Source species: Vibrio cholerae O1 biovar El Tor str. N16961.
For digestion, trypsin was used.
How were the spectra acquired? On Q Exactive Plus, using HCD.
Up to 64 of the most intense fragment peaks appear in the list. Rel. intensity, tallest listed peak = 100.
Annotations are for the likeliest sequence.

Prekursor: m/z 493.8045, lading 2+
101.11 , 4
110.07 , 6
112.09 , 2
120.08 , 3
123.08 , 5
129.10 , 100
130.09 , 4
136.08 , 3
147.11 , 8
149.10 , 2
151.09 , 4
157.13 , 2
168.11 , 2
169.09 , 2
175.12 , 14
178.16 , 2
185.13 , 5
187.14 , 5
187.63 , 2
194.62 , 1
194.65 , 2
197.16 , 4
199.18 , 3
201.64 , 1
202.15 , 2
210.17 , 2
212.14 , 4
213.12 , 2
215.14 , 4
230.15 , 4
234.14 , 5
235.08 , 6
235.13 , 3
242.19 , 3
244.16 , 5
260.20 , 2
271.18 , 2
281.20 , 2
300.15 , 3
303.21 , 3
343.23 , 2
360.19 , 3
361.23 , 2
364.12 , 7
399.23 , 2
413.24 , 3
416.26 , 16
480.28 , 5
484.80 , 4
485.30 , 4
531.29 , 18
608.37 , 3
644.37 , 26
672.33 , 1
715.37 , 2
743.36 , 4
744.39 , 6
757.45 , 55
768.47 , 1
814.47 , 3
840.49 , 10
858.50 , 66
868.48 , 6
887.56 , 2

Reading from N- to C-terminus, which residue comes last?
That is arginine (R).

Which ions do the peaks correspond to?
- y7, 858.50
- y6, 757.45
- y5, 644.37
- y4, 531.29
- y3, 416.26
- y1, 175.12
- y7-H2O, 840.49
- internal TL-CO, 187.14
- parent-H2O++ isotope, 485.30
- parent-H2O++, 484.80
- b2, 230.15
- a1, 101.11
- internal TL, 215.14
- b2-H2O, 212.14
- y3-NH3, 399.23
- b3, 343.23
- immonium R-NH3, 112.09
- b2-NH3, 213.12
- y2-NH3, 271.18

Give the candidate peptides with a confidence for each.
KTLIDQLR
Certainty: 99%
Runners-up: none found

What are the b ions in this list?
b2 and b3.